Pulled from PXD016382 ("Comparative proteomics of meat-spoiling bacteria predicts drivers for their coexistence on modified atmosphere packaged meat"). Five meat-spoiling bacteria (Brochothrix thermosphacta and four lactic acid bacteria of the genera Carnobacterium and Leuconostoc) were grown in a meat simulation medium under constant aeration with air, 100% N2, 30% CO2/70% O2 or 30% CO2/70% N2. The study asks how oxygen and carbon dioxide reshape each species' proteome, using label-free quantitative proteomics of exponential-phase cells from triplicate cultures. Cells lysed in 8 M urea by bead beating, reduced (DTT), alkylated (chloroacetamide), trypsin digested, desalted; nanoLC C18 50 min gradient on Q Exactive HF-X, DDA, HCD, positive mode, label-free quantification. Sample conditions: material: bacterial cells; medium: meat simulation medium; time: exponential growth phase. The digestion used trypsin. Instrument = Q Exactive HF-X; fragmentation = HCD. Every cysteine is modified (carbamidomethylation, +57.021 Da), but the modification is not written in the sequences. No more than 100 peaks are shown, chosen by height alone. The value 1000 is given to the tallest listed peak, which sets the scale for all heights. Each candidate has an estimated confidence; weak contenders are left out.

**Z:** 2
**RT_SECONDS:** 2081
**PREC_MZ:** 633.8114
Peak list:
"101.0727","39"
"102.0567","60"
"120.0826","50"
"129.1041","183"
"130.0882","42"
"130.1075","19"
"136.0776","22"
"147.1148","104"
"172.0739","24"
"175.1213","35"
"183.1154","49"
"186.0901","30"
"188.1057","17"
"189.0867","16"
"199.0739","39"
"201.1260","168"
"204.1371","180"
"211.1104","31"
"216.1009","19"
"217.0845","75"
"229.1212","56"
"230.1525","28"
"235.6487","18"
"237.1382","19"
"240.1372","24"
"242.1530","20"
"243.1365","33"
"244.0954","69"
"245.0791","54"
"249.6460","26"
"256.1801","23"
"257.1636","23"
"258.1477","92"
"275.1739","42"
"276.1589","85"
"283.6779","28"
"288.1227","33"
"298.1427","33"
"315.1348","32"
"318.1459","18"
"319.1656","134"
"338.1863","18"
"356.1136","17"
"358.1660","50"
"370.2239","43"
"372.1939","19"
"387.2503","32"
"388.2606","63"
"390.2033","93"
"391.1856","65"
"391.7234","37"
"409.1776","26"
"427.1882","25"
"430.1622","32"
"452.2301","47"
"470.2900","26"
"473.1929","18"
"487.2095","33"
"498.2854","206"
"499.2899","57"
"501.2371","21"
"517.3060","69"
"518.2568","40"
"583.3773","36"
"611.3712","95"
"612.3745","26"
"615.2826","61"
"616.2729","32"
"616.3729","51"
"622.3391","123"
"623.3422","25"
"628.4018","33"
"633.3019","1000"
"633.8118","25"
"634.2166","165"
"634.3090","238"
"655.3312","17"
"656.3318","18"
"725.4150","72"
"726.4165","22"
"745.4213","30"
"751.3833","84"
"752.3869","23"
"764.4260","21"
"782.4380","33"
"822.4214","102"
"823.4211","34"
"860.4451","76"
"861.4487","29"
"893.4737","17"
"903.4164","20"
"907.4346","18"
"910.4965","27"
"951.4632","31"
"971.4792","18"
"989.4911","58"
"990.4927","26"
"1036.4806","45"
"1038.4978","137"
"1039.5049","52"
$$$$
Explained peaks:
- y1, 175.1213
- y2, 338.1863
- y3, 452.2301
- y5, 622.3391
- y6, 751.3833
- y7, 822.4214
- y8, 951.4632
- y9, 1038.4978
- b2, 229.1212
- b2-H2O, 211.1104
- b3-H2O, 298.1427
- b4-H2O, 427.1882
- a1, 102.0567
- a2, 201.1260
- prec++, 633.8118
- SEA internal, 288.1227
- imm(Y), 136.0776
- y5 isotope, 623.3422
- y6 isotope, 752.3869
- y7 isotope, 823.4211
- y9 isotope, 1039.5049
Top candidate: EVSEAEGINYR
Estimated confidence: confident
Molecular formula: C53H83N15O21
Error: +15.3 ppm
Organism: Carnobacterium maltaromaticum
Measured neutral mass: 1265.608 Da
Probable second peptide in the scan: RVNQLNGQEDEVELQK/3 at m/z 633.67, with y1 147.1148, b2 256.1801, y2 275.1739, b3 370.2239, y3 388.2606, b4 498.2854, y4 517.3060, b5 611.3712, y5 616.3729, b6 725.4150, y6 745.4213, b7 782.4380, y7 860.4451, b8 910.4965, y8 989.4911